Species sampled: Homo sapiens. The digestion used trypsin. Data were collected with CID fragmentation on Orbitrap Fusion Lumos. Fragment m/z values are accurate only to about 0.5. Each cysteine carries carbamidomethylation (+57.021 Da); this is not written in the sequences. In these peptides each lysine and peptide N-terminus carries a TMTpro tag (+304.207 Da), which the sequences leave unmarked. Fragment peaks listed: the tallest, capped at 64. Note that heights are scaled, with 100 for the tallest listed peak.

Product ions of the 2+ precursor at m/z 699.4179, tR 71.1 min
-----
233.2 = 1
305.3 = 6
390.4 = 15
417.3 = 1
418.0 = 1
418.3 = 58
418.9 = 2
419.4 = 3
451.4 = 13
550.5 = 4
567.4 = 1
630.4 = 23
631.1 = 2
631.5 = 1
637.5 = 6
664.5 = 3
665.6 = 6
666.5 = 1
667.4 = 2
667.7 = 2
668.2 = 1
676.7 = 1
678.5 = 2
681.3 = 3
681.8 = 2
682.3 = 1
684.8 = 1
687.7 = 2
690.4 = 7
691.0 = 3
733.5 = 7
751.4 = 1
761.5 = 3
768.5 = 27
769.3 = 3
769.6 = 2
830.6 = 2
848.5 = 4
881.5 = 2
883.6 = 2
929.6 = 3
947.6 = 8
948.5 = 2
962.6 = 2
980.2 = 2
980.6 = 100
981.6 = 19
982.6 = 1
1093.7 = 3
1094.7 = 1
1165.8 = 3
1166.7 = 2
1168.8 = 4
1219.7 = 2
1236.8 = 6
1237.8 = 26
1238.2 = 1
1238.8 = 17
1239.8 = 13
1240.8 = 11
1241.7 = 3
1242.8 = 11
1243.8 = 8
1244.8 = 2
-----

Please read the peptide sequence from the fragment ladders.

The 2+ precursor ion, m/z 699.4179, has neutral mass 1396.821 Da.

y series | from C-terminus | start H2O + H+ (19.018):
y1 451.4: +432.4 = K(+304.21)
y2 550.5: +99.1 = V
y3 637.5: +87.0 = S
y4 768.5: +131.0 = M
y6 980.6: +212.1 = maybe D + P, or L/I + V; order not shown
Last y ion to whole peptide (MH+): 417.2 = L/I with the terminal +304.21

With a proton (1.007) as the starting point, the b ladder from the N-terminus reads:
b1 418.3: +417.3 = L/I with the terminal +304.21
b3 630.4: +212.1 = maybe D + P, or L/I + V; order not shown
b4 761.5: +131.1 = M
b5 848.5: +87.0 = S
b6 947.6: +99.1 = V
From the final b ion to the full peptide (MH+, water subtracted): 432.2 = K(+304.21)

The steps fix L(212.1 Da)MSVK, where a mass stands for residues that they leave open. L = Leu or Ile.

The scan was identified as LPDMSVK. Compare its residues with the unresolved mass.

212.1 = PD (calculated 212.080)
The peptide's calculated mass is 1396.825 Da.

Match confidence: 99%
Ion assignments:
a1: 390.4
b1: 418.3
y1: 451.4
y2: 550.5
b3: 630.4
y3: 637.5
prec-H2O^2+: 690.4
a4: 733.5
b4: 761.5
y4: 768.5
b5-H2O: 830.6
b5: 848.5
b6-H2O: 929.6
b6: 947.6
b6 isotope: 948.5
y6-H2O: 962.6
y6: 980.6
y6 isotope: 981.6